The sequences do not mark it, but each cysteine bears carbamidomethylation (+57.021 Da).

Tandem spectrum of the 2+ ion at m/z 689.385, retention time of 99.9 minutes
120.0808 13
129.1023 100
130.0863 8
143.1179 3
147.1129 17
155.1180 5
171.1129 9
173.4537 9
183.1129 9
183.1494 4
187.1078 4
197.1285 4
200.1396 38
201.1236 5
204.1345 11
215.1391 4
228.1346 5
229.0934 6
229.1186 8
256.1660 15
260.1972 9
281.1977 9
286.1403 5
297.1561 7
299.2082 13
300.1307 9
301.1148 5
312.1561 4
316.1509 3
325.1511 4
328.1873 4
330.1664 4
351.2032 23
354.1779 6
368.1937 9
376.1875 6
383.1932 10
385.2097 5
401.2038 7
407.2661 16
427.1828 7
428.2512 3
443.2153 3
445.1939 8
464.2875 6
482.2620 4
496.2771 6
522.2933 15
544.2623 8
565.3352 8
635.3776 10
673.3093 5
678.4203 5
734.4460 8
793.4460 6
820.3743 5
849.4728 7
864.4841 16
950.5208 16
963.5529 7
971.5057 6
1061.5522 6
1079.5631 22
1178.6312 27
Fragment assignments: 147.11 [y1 +K] | 260.20 [y2 +L] | 407.27 [y3 +F] | 522.29 [y4 +D] | 635.38 [y5 +L] | 734.45 [y6 +V] | 849.47 [y7 +D] | 950.52 [y8 +T] | 1079.56 [y9 +E] | 1178.63 [y10 +V] | 200.14 [b2 +AK] | 299.21 [b3 +V] | 428.25 [b4 +E] | 971.51 [b9] | 129.10 [y1-H2O] | 130.09 [y1-NH3] | 1061.55 [y9-H2O] | 183.11 [b2-NH3] | 281.20 [b3-H2O] | 312.16 [int. VET-H2O] | 316.15 [int. TDV] | 328.19 [int. DVL] | 330.17 [int. VET] | 376.19 [int. LDF] | 443.22 [int. DVLD] | 445.19 [int. VETD] | 120.08 [Imm-F]
Putative IDs:
1. AKVETDVLDFLK, probability 99%
Modified residues: none; Elemental formula: C63H104N14O20; Monoisotopic mass: 1376.7551 Da; Cleavages seen: 10 of 11; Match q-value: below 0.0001; Species: Fusobacterium nucleatum; Measured neutral mass: 1376.755 Da; Order not shown by the fragments: A1-K2
Looks chimeric with: IGGNAVADITIFGK (2+), giving 171.11 [b2] | 204.13 [y2] | 228.13 [b3] | 351.20 [y3] | 464.29 [y4] | 565.34 [y5] | 678.42 [y6] | 793.45 [y7] | 864.48 [y8] | 963.55 [y9]

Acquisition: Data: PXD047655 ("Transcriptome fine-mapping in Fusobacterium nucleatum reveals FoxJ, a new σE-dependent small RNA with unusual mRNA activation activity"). The sample material stems from Fusobacterium nucleatum subsp. nucleatum ATCC 23726. The study maps transcript 5' and 3' ends in Fusobacterium nucleatum and characterises FoxJ, a sigma E-dependent small RNA. Proteomics compared cells overexpressing FoxJ from a plasmid with empty-plasmid controls, by analysis of an excised SDS gel band and by label-free total proteome analysis. Experimental condition: strain: ATCC 23726; material: cells; genome: NZ_CP028109.1. Protease for the digest: trypsin. The mass spectrometer used was Orbitrap Fusion, with HCD as the fragmentation method.